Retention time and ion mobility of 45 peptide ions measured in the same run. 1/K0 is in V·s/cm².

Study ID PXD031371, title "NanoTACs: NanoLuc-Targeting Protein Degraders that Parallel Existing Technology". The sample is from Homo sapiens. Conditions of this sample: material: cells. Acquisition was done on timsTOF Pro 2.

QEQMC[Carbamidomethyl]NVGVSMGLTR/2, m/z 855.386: 70.3 min, 1/K0 1.045
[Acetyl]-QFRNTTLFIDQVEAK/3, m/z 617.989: 82.6 min, 1/K0 0.848
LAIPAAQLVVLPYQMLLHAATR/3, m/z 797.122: 116.5 min, 1/K0 1.043
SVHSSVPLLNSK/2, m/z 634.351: 46.3 min, 1/K0 0.915
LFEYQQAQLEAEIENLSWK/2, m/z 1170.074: 110.3 min, 1/K0 1.239
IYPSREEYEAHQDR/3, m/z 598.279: 36.7 min, 1/K0 0.853
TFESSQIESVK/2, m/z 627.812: 51.4 min, 1/K0 0.921
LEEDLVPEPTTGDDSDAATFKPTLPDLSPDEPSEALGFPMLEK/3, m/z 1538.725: 110.0 min, 1/K0 1.243
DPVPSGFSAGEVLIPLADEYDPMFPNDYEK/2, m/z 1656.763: 114.5 min, 1/K0 1.477
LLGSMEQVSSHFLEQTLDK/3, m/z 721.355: 98.4 min, 1/K0 0.882
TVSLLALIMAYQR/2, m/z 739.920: 112.0 min, 1/K0 1.061
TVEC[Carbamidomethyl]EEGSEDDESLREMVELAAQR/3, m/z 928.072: 92.5 min, 1/K0 1.091
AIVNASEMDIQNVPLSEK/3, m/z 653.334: 86.2 min, 1/K0 0.864
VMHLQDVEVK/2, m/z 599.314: 51.1 min, 1/K0 0.921
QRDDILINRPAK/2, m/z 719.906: 38.4 min, 1/K0 0.975
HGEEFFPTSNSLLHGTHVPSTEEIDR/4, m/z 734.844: 80.9 min, 1/K0 0.912
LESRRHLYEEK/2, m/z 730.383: 80.9 min, 1/K0 1.030
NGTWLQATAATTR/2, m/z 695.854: 60.5 min, 1/K0 0.972
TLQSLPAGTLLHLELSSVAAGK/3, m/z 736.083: 101.0 min, 1/K0 1.018
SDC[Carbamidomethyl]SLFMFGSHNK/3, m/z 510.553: 68.5 min, 1/K0 0.806
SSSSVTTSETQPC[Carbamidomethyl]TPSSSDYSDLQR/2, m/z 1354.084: 60.2 min, 1/K0 1.283
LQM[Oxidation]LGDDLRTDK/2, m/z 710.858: 69.4 min, 1/K0 0.980
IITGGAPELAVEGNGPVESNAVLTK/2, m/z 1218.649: 87.5 min, 1/K0 1.258
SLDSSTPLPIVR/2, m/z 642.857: 73.8 min, 1/K0 0.910
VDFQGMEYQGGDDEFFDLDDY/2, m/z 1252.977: 112.3 min, 1/K0 1.236
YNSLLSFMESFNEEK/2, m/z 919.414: 108.9 min, 1/K0 1.101
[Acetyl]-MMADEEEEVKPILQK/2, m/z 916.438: 88.0 min, 1/K0 1.123
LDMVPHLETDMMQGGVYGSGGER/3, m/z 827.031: 91.9 min, 1/K0 0.923
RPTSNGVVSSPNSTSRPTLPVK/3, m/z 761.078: 48.4 min, 1/K0 0.990
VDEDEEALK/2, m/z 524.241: 38.3 min, 1/K0 0.843
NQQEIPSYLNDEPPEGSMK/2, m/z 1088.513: 75.0 min, 1/K0 1.172
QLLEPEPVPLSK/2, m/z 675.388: 74.2 min, 1/K0 0.974
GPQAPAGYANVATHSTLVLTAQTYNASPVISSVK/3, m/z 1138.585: 94.1 min, 1/K0 1.308
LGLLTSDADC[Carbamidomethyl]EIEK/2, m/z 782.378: 75.2 min, 1/K0 1.051
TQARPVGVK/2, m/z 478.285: 11.4 min, 1/K0 0.801
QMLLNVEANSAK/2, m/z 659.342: 60.2 min, 1/K0 0.952
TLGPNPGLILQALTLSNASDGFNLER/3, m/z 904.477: 115.2 min, 1/K0 1.040
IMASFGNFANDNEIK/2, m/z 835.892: 83.2 min, 1/K0 1.057
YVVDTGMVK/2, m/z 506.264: 54.7 min, 1/K0 0.822
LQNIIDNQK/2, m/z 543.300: 43.5 min, 1/K0 0.871
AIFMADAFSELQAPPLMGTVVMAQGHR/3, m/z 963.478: 110.6 min, 1/K0 1.181
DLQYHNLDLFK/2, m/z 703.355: 82.7 min, 1/K0 0.999
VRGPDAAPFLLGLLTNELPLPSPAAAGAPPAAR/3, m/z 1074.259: 114.6 min, 1/K0 1.090
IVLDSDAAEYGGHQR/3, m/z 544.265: 50.3 min, 1/K0 0.822
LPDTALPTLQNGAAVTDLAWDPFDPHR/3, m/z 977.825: 108.6 min, 1/K0 1.144